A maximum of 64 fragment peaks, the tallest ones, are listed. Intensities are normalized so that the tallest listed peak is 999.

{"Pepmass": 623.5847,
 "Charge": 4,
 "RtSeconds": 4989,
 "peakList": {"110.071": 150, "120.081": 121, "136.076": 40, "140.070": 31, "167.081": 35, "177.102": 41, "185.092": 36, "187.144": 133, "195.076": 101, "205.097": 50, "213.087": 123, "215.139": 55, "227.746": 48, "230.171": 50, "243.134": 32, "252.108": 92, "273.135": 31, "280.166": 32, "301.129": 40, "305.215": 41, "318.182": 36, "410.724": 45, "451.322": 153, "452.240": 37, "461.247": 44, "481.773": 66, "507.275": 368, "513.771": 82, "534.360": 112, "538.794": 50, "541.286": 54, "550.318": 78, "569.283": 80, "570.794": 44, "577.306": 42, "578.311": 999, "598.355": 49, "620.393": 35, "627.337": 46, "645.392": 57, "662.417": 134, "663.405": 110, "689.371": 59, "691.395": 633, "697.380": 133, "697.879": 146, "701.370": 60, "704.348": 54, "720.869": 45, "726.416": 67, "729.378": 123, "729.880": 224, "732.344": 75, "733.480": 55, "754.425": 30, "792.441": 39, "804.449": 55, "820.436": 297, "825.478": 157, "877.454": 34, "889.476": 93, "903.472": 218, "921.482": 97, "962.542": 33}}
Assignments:
451.322 → y1 +K[TMTpro]
598.355 → y2 +M[Oxidation]
726.416 → y3 +Q
889.476 → y4 +Y
513.771 → y5^2+ +H
570.794 → y6^2+ +N
627.337 → y7^2+ +L
729.378 → y9^2+ +GF
507.275 → b2 +[TMTpro]-SD
578.311 → b3 +A
691.395 → b4 +L
820.436 → b5 +E
921.482 → b6 +T
534.360 → y2-CH4SO
662.417 → y3-CH4SO
825.478 → y4-CH4SO
962.542 → y5-CH4SO
481.773 → y5-CH4SO^2+
538.794 → y6-CH4SO^2+
697.380 → y9-CH4SO^2+
720.869 → y9-NH3^2+
903.472 → b6-H2O
550.318 → a3
792.441 → a5
177.102 → int GF-CO
187.144 → int TL-CO
205.097 → int GF
215.139 → int TL
243.134 → int LE
252.108 → int NH
273.135 → int HY-CO
301.129 → int HY
318.182 → int LGF
110.071 → immonium H
120.081 → immonium F
136.076 → immonium Y
305.215 → intact tag
697.879 → y9-CH4SO^2+ 13C
Best match: [TMTpro]-SDALETLGFLNHYQM[Oxidation]K[TMTpro] 99%
Modified residues: a TMTpro tag on the N-terminus, oxidation on M15 and a TMTpro tag on K16
Formula: C99[13C]14H177N23[15N]4O33S
Precursor error: +0.9 ppm
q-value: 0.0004
Protein's organism: Homo sapiens
Neutral mass: 2490.310 Da

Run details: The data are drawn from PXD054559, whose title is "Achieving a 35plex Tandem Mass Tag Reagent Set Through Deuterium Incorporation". Organism(s): Homo sapiens. Sample conditions: material: cells. For digestion, trypsin was used. Frag. method: HCD.